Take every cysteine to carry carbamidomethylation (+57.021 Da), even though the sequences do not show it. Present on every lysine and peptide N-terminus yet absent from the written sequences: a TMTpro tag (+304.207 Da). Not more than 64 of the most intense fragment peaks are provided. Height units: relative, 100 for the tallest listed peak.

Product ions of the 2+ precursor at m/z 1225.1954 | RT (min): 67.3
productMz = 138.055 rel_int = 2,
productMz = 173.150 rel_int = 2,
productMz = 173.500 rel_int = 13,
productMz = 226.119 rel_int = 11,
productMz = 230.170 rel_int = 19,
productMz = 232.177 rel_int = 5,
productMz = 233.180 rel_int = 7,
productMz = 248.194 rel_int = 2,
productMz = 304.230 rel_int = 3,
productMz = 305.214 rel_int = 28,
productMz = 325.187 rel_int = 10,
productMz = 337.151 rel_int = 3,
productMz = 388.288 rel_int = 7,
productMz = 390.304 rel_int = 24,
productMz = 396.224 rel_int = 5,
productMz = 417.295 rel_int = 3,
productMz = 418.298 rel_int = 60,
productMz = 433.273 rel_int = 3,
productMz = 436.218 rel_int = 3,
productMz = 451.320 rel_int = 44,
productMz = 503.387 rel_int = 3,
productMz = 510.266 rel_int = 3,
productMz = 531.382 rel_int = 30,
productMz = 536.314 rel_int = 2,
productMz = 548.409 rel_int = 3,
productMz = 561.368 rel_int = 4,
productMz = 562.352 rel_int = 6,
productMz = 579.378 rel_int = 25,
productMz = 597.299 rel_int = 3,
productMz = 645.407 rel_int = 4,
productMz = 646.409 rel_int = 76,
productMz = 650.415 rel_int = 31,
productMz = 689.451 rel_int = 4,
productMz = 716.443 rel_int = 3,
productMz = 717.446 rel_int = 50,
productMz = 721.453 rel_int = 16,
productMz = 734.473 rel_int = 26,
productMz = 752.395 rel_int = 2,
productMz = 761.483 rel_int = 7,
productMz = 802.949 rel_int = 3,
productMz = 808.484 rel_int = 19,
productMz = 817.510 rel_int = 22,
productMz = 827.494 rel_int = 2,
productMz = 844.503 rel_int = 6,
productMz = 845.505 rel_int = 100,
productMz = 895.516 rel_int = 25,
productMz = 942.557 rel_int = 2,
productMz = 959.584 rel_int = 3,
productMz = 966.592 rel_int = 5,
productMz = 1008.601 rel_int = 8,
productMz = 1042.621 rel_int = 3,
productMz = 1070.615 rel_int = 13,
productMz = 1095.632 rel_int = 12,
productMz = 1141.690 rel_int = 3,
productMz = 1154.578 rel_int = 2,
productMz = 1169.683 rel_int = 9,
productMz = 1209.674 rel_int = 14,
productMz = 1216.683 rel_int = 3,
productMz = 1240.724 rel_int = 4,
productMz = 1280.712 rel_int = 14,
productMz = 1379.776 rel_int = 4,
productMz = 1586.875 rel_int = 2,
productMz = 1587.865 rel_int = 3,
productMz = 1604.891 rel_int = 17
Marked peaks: 451.320: y1, 579.378: y2, 650.415: y3, 721.453: y4, 808.484: y5, 895.516: y6, 1008.601: y7, 1095.632: y8, 1209.674: y9, 1280.712: y10, 1379.776: y11, 1604.891: y13, 802.949: y13(2+), 418.298: b1, 531.382: b2, 646.409: b3, 717.446: b4, 845.505: b5, 942.557: b6, 1070.615: b7, 1169.683: b8, 1240.724: b9, 561.368: y2-18, 562.352: y2-17, 1586.875: y13-18, 1587.865: y13-17, 827.494: b5-18, 390.304: a1, 503.387: a2, 689.451: a4, 817.510: a5, 1042.621: a7, 1141.690: a8, 1216.683: precursor-17(2+), 226.119: int. QP, 325.187: int. PQV, 396.224: int. PQVA, 510.266: int. PQVAN, 597.299: int. PQVANS, 305.214: intact tag
Interpretation: LLDAQPQVANSLSSAAQK
P(correct): 0.99
Modifications: only the fixed ones
Monoisotopic mass: 2448.3833 Da
Share of listed intensity explained: 84%
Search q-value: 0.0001
Observed mass: 2448.376 Da
Stretches of unproven order: none

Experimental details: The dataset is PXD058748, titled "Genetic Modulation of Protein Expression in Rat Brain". Material from Rattus norvegicus was analysed. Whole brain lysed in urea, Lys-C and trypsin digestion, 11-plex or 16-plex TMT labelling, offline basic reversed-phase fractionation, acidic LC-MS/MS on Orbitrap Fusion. Recorded for this sample: material: whole brain. Digestion protease: trypsin. Fragmentation: HCD; instrument: Orbitrap Fusion.